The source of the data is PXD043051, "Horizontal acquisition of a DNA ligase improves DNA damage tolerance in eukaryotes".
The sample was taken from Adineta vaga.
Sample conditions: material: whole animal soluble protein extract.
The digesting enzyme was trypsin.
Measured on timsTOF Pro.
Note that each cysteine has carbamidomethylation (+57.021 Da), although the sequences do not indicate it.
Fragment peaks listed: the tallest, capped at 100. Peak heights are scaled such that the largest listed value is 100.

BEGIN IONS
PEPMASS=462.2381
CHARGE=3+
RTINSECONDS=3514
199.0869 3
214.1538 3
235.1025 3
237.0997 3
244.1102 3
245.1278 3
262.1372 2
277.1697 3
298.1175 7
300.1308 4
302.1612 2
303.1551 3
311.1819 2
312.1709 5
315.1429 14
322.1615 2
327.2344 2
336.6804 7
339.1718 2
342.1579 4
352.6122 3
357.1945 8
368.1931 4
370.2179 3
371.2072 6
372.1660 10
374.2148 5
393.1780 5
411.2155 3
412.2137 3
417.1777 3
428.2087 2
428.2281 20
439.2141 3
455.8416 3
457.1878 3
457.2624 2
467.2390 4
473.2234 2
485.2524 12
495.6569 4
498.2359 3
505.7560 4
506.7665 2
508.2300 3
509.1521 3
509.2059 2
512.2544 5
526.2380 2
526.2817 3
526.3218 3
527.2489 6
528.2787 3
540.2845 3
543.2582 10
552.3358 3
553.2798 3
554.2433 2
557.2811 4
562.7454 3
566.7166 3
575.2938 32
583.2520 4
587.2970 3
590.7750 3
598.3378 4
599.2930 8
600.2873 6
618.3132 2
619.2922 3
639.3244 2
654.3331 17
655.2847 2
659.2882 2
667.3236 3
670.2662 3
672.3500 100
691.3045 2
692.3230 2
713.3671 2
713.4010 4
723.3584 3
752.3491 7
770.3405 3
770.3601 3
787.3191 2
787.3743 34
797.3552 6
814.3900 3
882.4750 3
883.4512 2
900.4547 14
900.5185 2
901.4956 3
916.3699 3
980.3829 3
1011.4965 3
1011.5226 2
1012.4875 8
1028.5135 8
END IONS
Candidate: LGWQIDPFGHSK, 0.99
PTMs: none
Elemental formula: C65H93N17O17
Mass error: -0.8 ppm
Share of listed intensity explained: 57%
Bond coverage: 7 of 11
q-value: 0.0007
Neutral mass: 1383.692 Da
Fragment annotation:
- 371.21: y3
- 428.23: y4
- 575.29: y5
- 672.35: y6
- 336.68: y6^2
- 787.37: y7
- 900.45: y8
- 1028.51: y9
- 357.19: b3
- 485.25: b4
- 598.34: b5
- 713.37: b6
- 557.28: y5-H2O
- 654.33: y6-H2O
- 770.34: y7-NH3
- 883.45: y8-NH3
- 1011.50: y9-NH3
- 505.76: y9-H2O^2
- 599.29: y10-NH3^2
- 467.24: b4-H2O
- 244.11: internal-GW
- 245.13: internal-PF
- 342.16: internal-FGH
- 372.17: internal-GWQ
- 417.18: internal-DPFG
- 439.21: internal-PFGH
- 543.26: internal-WQID